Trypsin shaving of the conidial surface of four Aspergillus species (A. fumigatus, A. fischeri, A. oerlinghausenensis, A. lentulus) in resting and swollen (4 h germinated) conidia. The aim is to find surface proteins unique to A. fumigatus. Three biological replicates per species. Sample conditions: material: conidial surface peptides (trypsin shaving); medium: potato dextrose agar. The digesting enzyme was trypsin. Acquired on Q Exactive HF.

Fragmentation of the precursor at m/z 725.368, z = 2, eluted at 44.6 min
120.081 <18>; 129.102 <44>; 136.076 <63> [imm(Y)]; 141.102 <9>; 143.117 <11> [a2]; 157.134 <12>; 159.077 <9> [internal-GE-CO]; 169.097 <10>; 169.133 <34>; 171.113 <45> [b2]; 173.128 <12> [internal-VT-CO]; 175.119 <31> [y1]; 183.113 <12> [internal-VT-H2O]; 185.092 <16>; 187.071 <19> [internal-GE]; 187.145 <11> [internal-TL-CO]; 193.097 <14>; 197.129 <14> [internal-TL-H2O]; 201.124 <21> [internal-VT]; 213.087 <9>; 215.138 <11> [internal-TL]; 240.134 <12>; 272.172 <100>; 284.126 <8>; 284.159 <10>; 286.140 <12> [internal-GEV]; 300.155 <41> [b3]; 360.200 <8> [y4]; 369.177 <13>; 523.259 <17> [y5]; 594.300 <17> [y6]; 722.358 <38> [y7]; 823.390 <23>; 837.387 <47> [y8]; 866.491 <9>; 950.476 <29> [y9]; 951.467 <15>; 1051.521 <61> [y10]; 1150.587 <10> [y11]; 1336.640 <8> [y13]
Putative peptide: IGEVTLDQAYGGAR [0.99]
Modifications: none; Formula: C62H100N18O22; Matched intensity: 61%; Measured neutral mass: 1448.721 Da; Cleavage: one end was not made by the enzyme; Residues whose order the peaks leave open: G11-A13